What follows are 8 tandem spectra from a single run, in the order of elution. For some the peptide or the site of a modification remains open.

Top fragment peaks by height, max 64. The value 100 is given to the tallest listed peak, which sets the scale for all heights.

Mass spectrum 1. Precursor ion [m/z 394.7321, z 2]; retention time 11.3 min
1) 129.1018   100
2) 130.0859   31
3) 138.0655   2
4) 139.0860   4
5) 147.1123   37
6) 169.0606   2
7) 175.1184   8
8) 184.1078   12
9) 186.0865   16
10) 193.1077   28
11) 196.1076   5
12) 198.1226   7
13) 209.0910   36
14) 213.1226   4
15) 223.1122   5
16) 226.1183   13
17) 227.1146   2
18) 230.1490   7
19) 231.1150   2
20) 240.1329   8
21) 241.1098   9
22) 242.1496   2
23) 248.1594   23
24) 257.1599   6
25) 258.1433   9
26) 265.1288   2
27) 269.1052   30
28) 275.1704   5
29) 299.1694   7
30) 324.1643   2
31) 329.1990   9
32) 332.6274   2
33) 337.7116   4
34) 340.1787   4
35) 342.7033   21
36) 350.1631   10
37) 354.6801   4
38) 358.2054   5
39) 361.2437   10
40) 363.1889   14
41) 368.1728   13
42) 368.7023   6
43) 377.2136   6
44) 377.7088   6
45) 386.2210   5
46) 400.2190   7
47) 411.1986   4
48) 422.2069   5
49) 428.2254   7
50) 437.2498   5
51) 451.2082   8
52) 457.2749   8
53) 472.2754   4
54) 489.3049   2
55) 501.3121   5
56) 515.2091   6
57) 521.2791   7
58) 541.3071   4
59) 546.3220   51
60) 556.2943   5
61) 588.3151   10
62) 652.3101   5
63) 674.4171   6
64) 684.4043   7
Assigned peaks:
m/z 147.11: y1
m/z 248.16: y2
m/z 361.24: y3
m/z 489.30: y4
m/z 546.32: y5
m/z 674.42: y6
m/z 337.71: y6 2+
m/z 428.23: b4
m/z 541.31: b5
m/z 129.10: y1-H2O
m/z 130.09: y1-NH3
m/z 230.15: y2-H2O
m/z 472.28: y4-NH3
m/z 329.20: y6-NH3 2+
m/z 226.12: b2-NH3
m/z 411.20: b4-NH3
m/z 386.22: precursor-NH3 2+
m/z 299.17: int GQL
m/z 400.22: int GQLT
Candidate: NKGQLTK
Assignment confidence: 0.99
Runners-up: n/a
Mods: none
Molecular formula: C33H61N11O11

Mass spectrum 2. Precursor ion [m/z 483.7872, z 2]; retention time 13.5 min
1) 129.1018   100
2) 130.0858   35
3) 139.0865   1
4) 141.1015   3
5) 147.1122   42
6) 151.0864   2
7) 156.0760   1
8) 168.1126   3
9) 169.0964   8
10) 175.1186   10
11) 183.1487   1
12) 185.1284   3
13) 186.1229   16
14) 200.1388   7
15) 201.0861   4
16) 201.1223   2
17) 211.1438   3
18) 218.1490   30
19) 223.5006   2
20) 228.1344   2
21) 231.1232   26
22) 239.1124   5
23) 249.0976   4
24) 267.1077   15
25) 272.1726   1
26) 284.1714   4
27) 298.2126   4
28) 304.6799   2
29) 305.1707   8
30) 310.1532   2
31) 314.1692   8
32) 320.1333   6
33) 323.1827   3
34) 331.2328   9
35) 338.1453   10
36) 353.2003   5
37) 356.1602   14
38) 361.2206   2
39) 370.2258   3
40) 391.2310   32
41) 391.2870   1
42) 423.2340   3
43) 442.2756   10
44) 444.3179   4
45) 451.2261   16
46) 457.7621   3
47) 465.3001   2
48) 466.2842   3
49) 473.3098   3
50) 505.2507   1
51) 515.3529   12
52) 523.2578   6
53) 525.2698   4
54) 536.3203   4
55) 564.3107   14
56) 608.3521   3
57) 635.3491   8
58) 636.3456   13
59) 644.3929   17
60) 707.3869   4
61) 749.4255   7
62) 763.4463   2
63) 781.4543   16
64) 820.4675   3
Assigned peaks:
m/z 147.11: y1
m/z 218.15: y2
m/z 331.23: y3
m/z 444.32: y4
m/z 515.35: y5
m/z 644.39: y6
m/z 781.45: y7
m/z 391.23: y7 2+
m/z 186.12: b2
m/z 323.18: b3
m/z 523.26: b5
m/z 636.35: b6
m/z 749.43: b7
m/z 820.47: b8
m/z 129.10: y1-H2O
m/z 130.09: y1-NH3
m/z 200.14: y2-H2O
m/z 201.12: y2-NH3
m/z 763.45: y7-H2O
m/z 168.11: b2-H2O
m/z 169.10: b2-NH3
m/z 305.17: b3-H2O
m/z 505.25: b5-H2O
m/z 608.35: a6
m/z 185.13: int AL
m/z 201.09: int EA
m/z 239.11: int HE-CO
m/z 249.10: int HE-H2O
m/z 267.11: int HE
m/z 298.21: int ALL
m/z 314.17: int EAL
m/z 320.13: int HEA-H2O
m/z 338.15: int HEA
m/z 451.23: int HEAL
Candidate: GKHEALLAK
Assignment confidence: 0.99
Runners-up: n/a
Mods: none
Molecular formula: C43H75N13O12

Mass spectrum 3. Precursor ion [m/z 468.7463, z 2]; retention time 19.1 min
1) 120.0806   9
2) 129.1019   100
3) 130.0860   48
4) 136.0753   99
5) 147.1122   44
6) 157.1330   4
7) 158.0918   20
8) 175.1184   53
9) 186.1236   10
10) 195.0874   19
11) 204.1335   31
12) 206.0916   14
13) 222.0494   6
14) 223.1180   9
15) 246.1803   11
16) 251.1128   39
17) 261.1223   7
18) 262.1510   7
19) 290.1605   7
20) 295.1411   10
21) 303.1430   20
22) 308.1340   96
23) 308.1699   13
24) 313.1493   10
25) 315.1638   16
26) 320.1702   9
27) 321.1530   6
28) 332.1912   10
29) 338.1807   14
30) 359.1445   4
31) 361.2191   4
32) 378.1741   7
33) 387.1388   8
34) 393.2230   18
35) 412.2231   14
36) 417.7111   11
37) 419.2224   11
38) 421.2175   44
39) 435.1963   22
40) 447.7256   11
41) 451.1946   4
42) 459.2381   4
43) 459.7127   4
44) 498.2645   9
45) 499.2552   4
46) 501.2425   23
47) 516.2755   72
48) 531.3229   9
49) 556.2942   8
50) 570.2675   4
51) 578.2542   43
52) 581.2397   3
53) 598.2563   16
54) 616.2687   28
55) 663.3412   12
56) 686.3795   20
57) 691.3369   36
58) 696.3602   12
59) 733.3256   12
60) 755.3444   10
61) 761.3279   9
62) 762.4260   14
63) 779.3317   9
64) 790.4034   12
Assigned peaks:
m/z 147.11: y1
m/z 204.13: y2
m/z 332.19: y3
m/z 419.22: y4
m/z 516.28: y5
m/z 686.38: y7
m/z 412.22: y8 2+
m/z 251.11: b2
m/z 308.13: b3
m/z 421.22: b4
m/z 129.10: y1-H2O
m/z 130.09: y1-NH3
m/z 186.12: y2-H2O
m/z 315.16: y3-NH3
m/z 498.26: y5-H2O
m/z 223.12: a2
m/z 393.22: a4
m/z 295.14: int PSQ-H2O
m/z 308.17: int HGI
m/z 313.15: int PSQ
Candidate: (ac)-AHGIPSQGK
Assignment confidence: 0.99
Runners-up: n/a
Mods: acetylation on the N-terminus
Molecular formula: C40H65N13O13

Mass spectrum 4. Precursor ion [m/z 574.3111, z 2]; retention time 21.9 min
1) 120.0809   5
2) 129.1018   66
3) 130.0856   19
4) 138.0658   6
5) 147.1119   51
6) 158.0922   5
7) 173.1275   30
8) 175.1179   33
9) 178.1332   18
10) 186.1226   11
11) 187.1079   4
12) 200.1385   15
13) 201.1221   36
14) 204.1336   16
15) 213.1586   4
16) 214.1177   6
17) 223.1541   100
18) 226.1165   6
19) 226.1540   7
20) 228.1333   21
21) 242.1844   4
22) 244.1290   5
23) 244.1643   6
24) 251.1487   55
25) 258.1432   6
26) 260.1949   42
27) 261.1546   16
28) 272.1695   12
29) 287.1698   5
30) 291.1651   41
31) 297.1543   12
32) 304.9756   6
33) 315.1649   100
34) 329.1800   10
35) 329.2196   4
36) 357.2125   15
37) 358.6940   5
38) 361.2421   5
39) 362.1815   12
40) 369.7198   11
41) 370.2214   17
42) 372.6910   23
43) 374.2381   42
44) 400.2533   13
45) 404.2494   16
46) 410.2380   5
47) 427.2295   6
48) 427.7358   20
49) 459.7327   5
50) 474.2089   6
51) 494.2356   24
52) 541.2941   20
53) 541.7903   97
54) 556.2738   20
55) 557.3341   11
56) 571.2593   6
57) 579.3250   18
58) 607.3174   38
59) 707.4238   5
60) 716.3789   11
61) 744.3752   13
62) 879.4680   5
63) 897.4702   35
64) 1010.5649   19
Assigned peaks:
m/z 147.11: y1
m/z 204.13: y2
m/z 291.17: y3
m/z 404.25: y4
m/z 897.47: y8
m/z 1010.56: y9
m/z 251.15: b2
m/z 494.24: b4
m/z 607.32: b5
m/z 744.38: b6
m/z 372.69: b6 2+
m/z 129.10: y1-H2O
m/z 130.09: y1-NH3
m/z 186.12: y2-H2O
m/z 187.11: y2-NH3
m/z 879.47: y8-H2O
m/z 362.18: b3-H2O
m/z 223.15: a2
m/z 579.33: a5
m/z 716.38: a6
m/z 258.14: int LSG
Candidate: HIENIHLSGK
Assignment confidence: 0.99
Runners-up: n/a
Mods: none
Molecular formula: C50H82N16O15

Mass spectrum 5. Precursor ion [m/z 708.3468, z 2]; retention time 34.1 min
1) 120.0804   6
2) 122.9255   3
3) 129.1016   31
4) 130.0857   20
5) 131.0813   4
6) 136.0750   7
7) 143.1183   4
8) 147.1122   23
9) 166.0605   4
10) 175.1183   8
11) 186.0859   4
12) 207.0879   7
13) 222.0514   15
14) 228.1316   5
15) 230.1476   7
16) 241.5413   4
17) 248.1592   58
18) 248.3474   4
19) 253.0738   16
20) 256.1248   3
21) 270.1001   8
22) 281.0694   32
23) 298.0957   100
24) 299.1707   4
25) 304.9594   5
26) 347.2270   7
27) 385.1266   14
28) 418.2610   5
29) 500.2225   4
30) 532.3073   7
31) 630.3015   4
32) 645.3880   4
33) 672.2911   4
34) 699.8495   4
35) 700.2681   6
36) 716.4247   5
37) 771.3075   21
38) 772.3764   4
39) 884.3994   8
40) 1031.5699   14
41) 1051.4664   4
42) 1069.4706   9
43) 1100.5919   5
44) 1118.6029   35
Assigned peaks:
m/z 147.11: y1
m/z 248.16: y2
m/z 347.23: y3
m/z 418.26: y4
m/z 532.31: y5
m/z 645.39: y6
m/z 716.42: y7
m/z 1031.57: y10
m/z 1118.60: y11
m/z 298.10: b2
m/z 385.13: b3
m/z 700.27: b6
m/z 771.31: b7
m/z 884.40: b8
m/z 1069.47: b10
m/z 129.10: y1-H2O
m/z 130.09: y1-NH3
m/z 230.15: y2-H2O
m/z 1100.59: y11-H2O
m/z 1051.47: b10-H2O
m/z 270.10: a2
m/z 186.09: int NA
m/z 228.13: int LN
m/z 299.17: int ALN
Candidate: C(cam)HSSDLALNAVTK
Assignment confidence: 0.99
Runners-up: n/a
Mods: carbamidomethylation on C1
Molecular formula: C58H98N18O21S

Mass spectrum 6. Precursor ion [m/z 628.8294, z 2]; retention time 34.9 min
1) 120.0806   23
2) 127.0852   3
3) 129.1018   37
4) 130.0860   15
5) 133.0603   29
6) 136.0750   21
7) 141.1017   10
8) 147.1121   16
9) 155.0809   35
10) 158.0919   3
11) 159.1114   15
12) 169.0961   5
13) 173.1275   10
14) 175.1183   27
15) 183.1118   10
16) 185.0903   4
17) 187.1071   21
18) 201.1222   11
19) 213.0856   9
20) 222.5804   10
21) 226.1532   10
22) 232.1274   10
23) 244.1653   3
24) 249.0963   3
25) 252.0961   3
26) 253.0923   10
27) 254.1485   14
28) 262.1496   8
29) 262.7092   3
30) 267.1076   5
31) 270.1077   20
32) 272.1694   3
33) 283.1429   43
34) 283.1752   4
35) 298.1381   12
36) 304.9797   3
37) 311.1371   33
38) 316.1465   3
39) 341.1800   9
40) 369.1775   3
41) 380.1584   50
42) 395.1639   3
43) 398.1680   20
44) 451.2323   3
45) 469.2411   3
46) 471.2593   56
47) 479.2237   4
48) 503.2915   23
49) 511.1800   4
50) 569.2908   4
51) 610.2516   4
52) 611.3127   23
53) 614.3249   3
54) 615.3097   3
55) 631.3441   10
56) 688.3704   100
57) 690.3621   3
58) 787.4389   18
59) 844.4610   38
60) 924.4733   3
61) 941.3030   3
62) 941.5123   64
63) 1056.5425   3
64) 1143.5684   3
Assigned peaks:
m/z 175.12: y1
m/z 262.15: y2
m/z 503.29: y5
m/z 631.34: y6
m/z 688.37: y7
m/z 787.44: y8
m/z 844.46: y9
m/z 941.51: y10
m/z 471.26: y10 2+
m/z 1056.54: y11
m/z 1143.57: y12
m/z 201.12: b2
m/z 316.15: b3
m/z 569.29: b6
m/z 158.09: y1-NH3
m/z 614.32: y6-NH3
m/z 183.11: b2-H2O
m/z 298.14: b3-H2O
m/z 173.13: a2
m/z 127.09: int PG-CO
m/z 155.08: int PG
m/z 185.09: int DP-CO
m/z 213.09: int DP
m/z 254.15: int PGV
m/z 270.11: int DPG
m/z 369.18: int DPGV
Candidate: LSDPGVGQGALSR
Assignment confidence: 0.99
Runners-up: n/a
Mods: none
Molecular formula: C52H89N17O19

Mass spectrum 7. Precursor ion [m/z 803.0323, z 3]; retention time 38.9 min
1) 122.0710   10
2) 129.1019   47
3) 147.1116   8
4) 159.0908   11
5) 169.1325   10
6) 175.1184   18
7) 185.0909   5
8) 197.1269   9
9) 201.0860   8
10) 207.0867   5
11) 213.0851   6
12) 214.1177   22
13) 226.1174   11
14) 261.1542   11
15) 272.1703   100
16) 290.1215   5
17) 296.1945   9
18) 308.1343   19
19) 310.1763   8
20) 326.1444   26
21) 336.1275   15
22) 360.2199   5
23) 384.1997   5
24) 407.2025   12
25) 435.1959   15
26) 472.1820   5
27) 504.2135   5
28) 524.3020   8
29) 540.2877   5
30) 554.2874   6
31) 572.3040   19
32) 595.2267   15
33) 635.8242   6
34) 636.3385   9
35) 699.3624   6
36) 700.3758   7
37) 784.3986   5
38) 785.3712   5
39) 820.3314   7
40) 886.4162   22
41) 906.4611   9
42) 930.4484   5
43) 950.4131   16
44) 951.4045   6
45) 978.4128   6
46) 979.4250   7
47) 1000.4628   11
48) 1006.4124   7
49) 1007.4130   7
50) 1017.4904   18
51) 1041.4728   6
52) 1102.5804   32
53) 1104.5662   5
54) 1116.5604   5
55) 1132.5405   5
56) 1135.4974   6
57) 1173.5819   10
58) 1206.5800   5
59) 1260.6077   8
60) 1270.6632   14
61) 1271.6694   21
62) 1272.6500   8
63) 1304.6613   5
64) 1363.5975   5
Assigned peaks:
m/z 175.12: y1
m/z 407.20: y3
m/z 950.41: y9
m/z 1041.47: y19 2+
m/z 326.14: b3
m/z 1206.58: b11
m/z 504.21: y5-NH3
m/z 886.42: y9-CH4SO
m/z 1000.46: y10-CH4SO
m/z 308.13: b3-H2O
Candidate: TSHPVVIDMPEHNPGQM(ox)GGTMR
Assignment confidence: 0.50
Runners-up: TSHPVVIDMPEHNPGQMGGTM(ox)R, 0.10
Likely also present: VNMSGVSSSNGVVDPR (2+), giving b2 214.12, y2 272.17, y10 1017.49, y11 1116.56, y12 1173.58, y13 1260.61

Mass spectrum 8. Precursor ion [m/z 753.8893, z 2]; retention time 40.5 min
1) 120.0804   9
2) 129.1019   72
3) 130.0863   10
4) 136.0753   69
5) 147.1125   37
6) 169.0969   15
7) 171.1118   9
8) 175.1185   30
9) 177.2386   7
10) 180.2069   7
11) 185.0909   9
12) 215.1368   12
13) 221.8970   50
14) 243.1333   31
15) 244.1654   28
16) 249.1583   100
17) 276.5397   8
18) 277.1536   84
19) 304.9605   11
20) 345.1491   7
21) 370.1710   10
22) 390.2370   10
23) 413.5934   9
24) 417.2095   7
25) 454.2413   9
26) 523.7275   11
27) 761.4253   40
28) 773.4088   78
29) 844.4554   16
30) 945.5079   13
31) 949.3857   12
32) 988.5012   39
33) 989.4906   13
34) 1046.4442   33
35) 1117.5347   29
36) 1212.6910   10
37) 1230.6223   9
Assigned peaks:
m/z 147.11: y1
m/z 773.41: y8
m/z 844.46: y9
m/z 988.50: y11
m/z 1117.53: y12
m/z 1230.62: y13
m/z 277.15: b2
m/z 390.24: b3
m/z 129.10: y1-H2O
m/z 130.09: y1-NH3
m/z 249.16: a2
m/z 169.10: int AP
m/z 185.09: int PS
m/z 215.14: int LE-CO
m/z 243.13: int LE
m/z 370.17: int PSGQ
m/z 136.08: immonium Y
Candidate: LYLEGSAPSGQVSAK
Assignment confidence: 0.90
Runners-up: n/a
Mods: none
Molecular formula: C66H107N17O23

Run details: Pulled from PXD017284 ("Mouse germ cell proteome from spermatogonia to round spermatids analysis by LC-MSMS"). The sample was prepared from Mus musculus. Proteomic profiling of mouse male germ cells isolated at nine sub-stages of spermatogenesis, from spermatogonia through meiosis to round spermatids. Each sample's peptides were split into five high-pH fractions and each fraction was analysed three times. The peptides result from digestion with trypsin. MS2 spectra: HCD, acquired on Q Exactive HF.